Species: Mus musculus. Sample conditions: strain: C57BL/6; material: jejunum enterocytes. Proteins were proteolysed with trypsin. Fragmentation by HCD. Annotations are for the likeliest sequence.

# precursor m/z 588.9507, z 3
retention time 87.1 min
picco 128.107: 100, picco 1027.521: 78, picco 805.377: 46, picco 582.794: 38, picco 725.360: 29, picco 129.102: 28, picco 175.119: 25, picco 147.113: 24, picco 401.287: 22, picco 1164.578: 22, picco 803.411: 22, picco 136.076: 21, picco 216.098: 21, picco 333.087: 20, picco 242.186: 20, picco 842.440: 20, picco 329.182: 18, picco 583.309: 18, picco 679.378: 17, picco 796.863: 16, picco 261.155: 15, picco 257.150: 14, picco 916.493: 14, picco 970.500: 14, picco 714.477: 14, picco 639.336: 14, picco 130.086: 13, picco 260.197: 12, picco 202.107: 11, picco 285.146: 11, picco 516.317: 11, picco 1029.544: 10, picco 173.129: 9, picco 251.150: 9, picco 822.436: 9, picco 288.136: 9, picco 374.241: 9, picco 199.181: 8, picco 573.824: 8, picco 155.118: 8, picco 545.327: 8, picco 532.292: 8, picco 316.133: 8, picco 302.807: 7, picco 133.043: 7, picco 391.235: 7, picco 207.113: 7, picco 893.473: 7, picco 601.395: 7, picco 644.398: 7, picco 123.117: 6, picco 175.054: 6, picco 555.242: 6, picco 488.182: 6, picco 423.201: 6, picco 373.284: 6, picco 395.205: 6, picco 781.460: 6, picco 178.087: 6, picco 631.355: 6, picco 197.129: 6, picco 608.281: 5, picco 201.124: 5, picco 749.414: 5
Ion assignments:
* 175.119 = y1 +R
* 401.287 = y3 +LL
* 516.317 = y4 +D
* 679.378 = y5 +Y
* 842.440 = y6 +Y
* 970.500 = y7 +Q
* 1027.521 = y8 +G
* 1164.578 = y9 +H
* 582.794 = y9++
* 639.336 = y10++ +I
* 725.360 = y12++ +GD
* 805.377 = y13++ +C(cam)
* 316.133 = b2 +(ac)-IC(cam)
* 488.182 = b4 +GD
* 796.863 = y13-NH3++
* 128.107 = a1
* 288.136 = a2
* 251.150 = int IH
* 333.087 = int C(cam)GD
* 423.201 = int GDIH
* 555.242 = int YYDL
* 133.043 = immonium C(cam)
* 136.076 = immonium Y
Top hit: (ac)-IC(cam)GDIHGQYYDLLR
ID confidence: fairly confident
Precursor error: +0.1 ppm; Matched intensity: 55%; Bond coverage: 11 of 13; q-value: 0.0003; Measured neutral mass: 1763.830 Da; Order taken from the database: G3-D4